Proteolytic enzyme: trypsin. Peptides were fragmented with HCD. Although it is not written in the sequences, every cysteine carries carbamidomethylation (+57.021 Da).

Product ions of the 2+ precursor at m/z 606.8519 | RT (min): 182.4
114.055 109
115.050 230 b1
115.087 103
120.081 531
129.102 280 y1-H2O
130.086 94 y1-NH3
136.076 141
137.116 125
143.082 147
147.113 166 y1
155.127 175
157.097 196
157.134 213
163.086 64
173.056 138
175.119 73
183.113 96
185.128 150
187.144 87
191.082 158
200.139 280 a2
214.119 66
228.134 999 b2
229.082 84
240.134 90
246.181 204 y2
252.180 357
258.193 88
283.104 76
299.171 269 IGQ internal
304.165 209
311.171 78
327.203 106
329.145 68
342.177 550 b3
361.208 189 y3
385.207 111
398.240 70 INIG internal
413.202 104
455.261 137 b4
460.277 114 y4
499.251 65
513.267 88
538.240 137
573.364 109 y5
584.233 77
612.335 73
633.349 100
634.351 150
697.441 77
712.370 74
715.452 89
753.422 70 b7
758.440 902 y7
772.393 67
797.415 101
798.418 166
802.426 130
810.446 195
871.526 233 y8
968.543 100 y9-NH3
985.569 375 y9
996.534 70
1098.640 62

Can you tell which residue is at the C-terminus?
Residue: lysine (K).

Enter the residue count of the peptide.
A total of 11 residues.

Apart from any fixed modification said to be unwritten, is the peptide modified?
Yes, modified as follows: carbamylation on the N-terminus.

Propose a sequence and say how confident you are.
  (carb)-AINIGQLVDVK [very high, 99%]

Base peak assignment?
That's b2 at m/z 228.134, in other words the first 2 residues (AI), charge 1+.

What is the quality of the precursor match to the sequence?
Compared with the calculated m/z (606.8510), the error amounts to +1.5 ppm.

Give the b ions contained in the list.
b1, b2, b3, b4 and b7.